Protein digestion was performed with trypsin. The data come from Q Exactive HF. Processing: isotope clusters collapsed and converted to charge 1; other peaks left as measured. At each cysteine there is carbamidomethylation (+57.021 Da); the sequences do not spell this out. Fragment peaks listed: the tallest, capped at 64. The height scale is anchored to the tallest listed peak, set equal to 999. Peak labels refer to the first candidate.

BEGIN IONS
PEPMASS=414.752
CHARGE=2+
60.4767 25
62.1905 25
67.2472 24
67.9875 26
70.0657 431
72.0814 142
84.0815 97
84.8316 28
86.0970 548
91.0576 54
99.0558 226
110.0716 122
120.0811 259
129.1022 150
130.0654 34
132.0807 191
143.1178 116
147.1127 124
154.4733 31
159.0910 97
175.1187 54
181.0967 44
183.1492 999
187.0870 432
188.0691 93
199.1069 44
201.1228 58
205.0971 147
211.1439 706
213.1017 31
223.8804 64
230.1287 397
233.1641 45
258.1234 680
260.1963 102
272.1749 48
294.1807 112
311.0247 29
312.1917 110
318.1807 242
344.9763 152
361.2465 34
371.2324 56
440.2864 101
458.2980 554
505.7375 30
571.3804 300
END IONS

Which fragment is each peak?
147.11: y1 +K
260.20: y2 +L
361.25: y3 +T
458.30: y4 +P
571.38: y5 +I
258.12: b2 +AW
129.10: y1-18
440.29: y4-18
230.13: a2
181.10: int PT-18
183.15: int IP-28
199.11: int PT
211.14: int IP
294.18: int IPT-18
312.19: int IPT
70.07: P immonium
84.08: K-17 immonium
86.10: L/I immonium
159.09: W immonium

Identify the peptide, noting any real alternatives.
- AWIPTLK | 99%

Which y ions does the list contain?
y1, y2, y3, y4 and y5.

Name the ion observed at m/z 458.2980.
m/z 458.2980 is y4: the last 4 residues (PTLK), charge 1+.

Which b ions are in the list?
b2.

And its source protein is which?
Carbonyl reductase (BJF96_g3257, A0AA44WMP1), residues 140 to 146 (shared; other genes: 1).